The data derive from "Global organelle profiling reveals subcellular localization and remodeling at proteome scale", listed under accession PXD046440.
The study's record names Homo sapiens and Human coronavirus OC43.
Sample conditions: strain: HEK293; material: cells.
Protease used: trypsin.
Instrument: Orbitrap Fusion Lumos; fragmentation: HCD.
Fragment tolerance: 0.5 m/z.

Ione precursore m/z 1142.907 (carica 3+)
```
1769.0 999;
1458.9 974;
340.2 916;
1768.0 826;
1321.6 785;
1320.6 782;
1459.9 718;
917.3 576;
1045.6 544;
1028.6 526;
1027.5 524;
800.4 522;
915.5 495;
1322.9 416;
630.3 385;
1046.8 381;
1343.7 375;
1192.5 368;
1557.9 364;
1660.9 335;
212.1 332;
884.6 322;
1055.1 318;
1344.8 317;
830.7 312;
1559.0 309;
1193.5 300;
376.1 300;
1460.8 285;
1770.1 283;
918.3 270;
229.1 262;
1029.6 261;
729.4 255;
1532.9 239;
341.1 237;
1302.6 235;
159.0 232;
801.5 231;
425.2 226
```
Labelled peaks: 630.3 = y6 | 729.4 = y7 | 800.4 = y8 | 915.5 = y9 | 1028.6 = y10 | 1343.7 = y13 | 1458.9 = y14 | 1557.9 = y15 | 1768.0 = y17 | 884.6 = y17^2+ | 1192.5 = b10 | 1320.6 = b11 | 830.7 = b14^2+ | 229.1 = y2-NH3 | 1302.6 = b11-H2O | 801.5 = y8 iso1 | 1029.6 = y10 iso1 | 1193.5 = b10 iso1 | 1321.6 = b11 iso1 | 1344.8 = y13 iso1 | 1459.9 = y14 iso1 | 1559.0 = y15 iso1 | 1769.0 = y17 iso1
Candidate peptides:
  KNEENEDSVFQPNQPLVDSIDLDAVSALLAR - 0.90
Formula: C147H236N40O54 | Theoretical neutral mass: 3425.6951 Da | Bond coverage: 11 of 30 | Protein match: Protein WWC2 (WWC2, Q6AWC2) | Organism: Homo sapiens | Neutral mass: 3425.699 Da